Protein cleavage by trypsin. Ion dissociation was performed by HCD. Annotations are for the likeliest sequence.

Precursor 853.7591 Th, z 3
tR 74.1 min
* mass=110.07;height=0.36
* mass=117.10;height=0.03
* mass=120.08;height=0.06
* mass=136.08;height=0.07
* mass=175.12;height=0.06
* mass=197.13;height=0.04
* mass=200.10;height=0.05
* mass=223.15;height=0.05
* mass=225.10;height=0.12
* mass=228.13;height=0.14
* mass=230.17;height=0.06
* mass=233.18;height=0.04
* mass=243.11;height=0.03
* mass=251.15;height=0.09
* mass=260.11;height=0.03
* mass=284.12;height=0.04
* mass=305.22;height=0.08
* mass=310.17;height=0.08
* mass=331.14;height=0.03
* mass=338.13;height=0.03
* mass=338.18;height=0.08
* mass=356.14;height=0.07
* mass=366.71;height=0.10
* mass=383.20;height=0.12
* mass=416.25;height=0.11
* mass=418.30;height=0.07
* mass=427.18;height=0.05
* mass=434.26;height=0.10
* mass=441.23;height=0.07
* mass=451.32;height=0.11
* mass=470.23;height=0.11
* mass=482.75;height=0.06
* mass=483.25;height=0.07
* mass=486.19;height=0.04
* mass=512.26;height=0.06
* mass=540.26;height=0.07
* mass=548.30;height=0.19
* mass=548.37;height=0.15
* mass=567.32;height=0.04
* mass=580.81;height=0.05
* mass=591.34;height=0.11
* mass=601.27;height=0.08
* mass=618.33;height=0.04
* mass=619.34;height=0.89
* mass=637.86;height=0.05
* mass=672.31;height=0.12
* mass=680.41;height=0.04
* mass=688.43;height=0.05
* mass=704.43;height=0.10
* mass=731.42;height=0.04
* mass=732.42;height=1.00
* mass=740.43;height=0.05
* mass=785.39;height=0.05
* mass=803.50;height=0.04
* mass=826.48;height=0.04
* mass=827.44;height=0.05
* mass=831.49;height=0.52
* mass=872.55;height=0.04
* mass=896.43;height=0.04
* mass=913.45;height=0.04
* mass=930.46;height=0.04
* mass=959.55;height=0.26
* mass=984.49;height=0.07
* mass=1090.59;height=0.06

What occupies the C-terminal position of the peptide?
Asparagine, symbol N.

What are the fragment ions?
y3+ +HLN 383.20, y4+ +S 470.23, y5+ +M 601.27, y6+ +A 672.31, y7+ +L 785.39, y8+ +Q 913.45, y9+ +A 984.49, b1+ +[TMTpro]-E 434.26, b2+ +N 548.30, b3+ +A 619.34, b4+ +L 732.42, b5+ +V 831.49, b6+ +Q 959.55, b7+ +M 1090.59, y2-H2O+ 228.13, y8-NH3+ 896.43, a3+ 591.34, a4+ 704.43, int. QA 200.10, int. HL-CO 223.15, int. SH 225.10, int. NQ 243.11, int. HL 251.15, int. QM 260.11, int. QMA 331.14, int. MSH-H2O 338.13, int. SHL 338.18, int. MSH 356.14, int. AMSH 427.18, immonium H 110.07, tag ion 305.22

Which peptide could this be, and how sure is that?
[TMTpro]-ENALVQMADGNQAQLAMSHLN (confidence 99%)

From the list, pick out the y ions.
y3, y4, y5, y6, y7, y8 and y9.

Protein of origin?
Polypyrimidine tract-binding protein 1 (PTBP1, P26599), residues 401 to 421.

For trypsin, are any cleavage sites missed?
No missed sites.